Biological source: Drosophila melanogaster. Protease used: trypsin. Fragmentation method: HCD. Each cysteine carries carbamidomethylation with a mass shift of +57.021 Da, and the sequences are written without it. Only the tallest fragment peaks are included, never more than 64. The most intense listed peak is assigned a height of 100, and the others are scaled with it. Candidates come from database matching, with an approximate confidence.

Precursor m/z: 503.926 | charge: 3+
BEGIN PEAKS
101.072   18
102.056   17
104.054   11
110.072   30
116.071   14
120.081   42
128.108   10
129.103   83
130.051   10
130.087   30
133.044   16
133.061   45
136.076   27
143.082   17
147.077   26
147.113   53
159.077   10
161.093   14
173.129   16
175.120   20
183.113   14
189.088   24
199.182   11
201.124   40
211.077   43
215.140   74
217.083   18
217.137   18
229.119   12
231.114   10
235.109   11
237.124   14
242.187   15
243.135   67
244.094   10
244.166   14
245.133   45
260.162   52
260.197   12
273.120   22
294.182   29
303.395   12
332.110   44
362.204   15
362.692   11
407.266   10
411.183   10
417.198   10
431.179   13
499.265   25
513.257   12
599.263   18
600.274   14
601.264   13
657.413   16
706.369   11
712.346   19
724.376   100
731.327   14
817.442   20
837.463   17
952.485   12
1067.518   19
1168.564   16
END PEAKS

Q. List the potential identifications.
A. IEVTDDLPQHGTGK - confident, 99%

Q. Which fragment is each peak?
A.
147.11: y1
362.20: y4
499.27: y5
724.38: y7
362.69: y7^2
837.46: y8
952.49: y9
1067.52: y10
1168.56: y11
243.14: b2
129.10: y1-18
130.09: y1-17
706.37: y7-18
215.14: a2
332.11: internal-TDD
431.18: internal-VTDD
101.07: Imm-Q
102.06: Imm-E
110.07: Imm-H